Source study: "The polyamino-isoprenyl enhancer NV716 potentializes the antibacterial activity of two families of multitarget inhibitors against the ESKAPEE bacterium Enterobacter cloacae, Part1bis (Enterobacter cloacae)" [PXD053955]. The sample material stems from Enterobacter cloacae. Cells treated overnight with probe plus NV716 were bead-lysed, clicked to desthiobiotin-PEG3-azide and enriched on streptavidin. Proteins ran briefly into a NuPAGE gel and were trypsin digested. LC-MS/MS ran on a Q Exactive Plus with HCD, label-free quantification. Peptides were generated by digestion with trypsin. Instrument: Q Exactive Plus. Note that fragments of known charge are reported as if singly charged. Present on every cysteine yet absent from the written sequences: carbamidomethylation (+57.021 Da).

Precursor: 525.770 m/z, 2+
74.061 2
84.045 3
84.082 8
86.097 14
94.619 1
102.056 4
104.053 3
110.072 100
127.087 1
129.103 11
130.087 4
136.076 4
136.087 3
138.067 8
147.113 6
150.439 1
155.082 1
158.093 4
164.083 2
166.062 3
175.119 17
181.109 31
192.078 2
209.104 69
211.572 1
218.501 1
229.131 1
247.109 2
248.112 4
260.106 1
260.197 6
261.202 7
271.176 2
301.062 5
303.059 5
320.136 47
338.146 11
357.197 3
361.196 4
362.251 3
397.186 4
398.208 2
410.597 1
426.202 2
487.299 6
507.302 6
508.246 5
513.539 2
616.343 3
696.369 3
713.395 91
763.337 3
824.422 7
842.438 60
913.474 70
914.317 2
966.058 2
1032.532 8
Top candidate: HAEPEQALR (0.99)
PTMs: none
Chemical formula: C44H71N15O15
Explained intensity: 80%
Bonds covered: 7 of 8
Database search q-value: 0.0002
Species: Enterobacter cloacae
Precursor neutral mass: 1049.525 Da
Residues the ladder does not order: Q6-A7
Matched peaks: y1 (175.119) | y4 (487.299) | y5 (616.343) | y6 (713.395) | y6²⁺ (357.197) | y7 (842.438) | y8 (913.474) | b2 (209.104) | b3 (338.146) | b7 (763.337) | y1-NH3 (158.093) | y2-NH3 (271.176) | y6-NH3 (696.369) | y7-H2O (824.422) | b3-H2O (320.136) | a2 (181.109) | PEQA internal (426.202) | immonium E-H2O (84.045) | immonium L/I (86.097) | immonium E (102.056) | immonium H (110.072)